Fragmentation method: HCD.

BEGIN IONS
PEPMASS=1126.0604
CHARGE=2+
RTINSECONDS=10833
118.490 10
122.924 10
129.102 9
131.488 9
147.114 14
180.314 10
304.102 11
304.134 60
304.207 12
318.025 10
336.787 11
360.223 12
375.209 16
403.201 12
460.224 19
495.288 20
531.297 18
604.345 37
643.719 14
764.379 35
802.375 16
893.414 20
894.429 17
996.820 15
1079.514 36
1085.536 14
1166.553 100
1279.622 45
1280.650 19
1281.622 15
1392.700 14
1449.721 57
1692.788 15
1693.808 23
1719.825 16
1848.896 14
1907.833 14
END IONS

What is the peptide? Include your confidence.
{"VGM[Oxidation]VGVNEGLISSVEC[Carbamidomethyl]PFGGVK": 0.99}

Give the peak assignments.
y(1) +K	147.114
y(4) +GGV	360.223
y(6) +PF	604.345
y(7) +C[Carbamidomethyl]	764.379
y(8) +E	893.414
y(10) +SV	1079.514
y(11) +S	1166.553
y(12) +I	1279.622
y(13) +L	1392.700
y(14) +G	1449.721
y(18)	1848.896
b(3) +VGM[Oxidation]	304.134
b(4) +V	403.201
b(5) +G	460.224
b(8) +VNE	802.375
b(6)-CH4SO	495.288
a(2)	129.102
a(4)	375.209

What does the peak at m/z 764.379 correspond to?
The signal at m/z 764.379 corresponds to y(7), namely the last 7 residues (CPFGGVK), charge 1+.

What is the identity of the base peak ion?
The peak at m/z 1166.553 is y(11): the last 11 residues (SSVECPFGGVK), charge 1+.